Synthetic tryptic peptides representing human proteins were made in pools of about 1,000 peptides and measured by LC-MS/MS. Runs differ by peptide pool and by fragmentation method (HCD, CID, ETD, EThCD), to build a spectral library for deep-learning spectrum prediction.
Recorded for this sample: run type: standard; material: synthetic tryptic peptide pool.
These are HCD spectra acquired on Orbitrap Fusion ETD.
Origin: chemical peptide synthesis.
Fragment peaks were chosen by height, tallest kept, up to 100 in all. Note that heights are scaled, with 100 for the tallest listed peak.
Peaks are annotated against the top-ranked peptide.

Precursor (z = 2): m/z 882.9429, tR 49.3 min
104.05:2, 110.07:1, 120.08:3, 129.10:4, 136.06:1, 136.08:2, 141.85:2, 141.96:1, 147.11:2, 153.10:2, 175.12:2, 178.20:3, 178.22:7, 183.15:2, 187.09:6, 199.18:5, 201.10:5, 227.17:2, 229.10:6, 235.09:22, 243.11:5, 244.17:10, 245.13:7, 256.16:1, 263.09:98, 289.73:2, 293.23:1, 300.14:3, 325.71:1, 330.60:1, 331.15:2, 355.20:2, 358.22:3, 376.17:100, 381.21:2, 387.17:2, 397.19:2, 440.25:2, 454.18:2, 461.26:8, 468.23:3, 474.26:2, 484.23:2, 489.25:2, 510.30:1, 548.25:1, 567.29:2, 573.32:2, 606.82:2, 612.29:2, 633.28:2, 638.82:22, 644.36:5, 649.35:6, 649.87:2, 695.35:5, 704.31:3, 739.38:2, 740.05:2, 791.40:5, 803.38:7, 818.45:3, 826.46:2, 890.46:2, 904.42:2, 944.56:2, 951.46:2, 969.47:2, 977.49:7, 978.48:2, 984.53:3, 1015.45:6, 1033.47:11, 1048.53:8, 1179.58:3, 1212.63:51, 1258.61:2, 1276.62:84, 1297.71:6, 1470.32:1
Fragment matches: y1 +K (147.11); y2 +P (244.17); y4 +TE (474.26); y5 +V (573.32); y6 +A (644.36); y7 +M(ox) (791.40); y8 +V (890.46); y9 +S (977.49); y10 +A (1048.53); y11 +M (1179.58); y12 +P (1276.62); y12++ (638.82); b2 +MM (263.09); b3 +L (376.17); b4 +I (489.25); y1-H2O (129.10); y3-H2O (355.20); y8-CH4SO (826.46); y10-CH4SO (984.53); y12-CH4SO (1212.63); y12-H2O (1258.61); y12-CH4SO++ (606.82); a2 (235.09); a4 (461.26); internal-LI-CO (199.18); internal-PM-CO (201.10); internal-LI (227.17); internal-PM (229.10); internal-ML (245.13); internal-PMA (300.14); internal-MLI (358.22); internal-PMAS (387.17); internal-PMASVM(ox) (633.28); immonium M (104.05)
Peptide call: MMLIPMASVM(ox)AVTEPK
Match confidence: 99%
Elemental formula: C76H133N17O22S4 | Calculated mass: 1763.8694 Da | Precursor mass error: +1.0 ppm | Share of listed intensity explained: 79% | Bonds covered: 13 of 15 | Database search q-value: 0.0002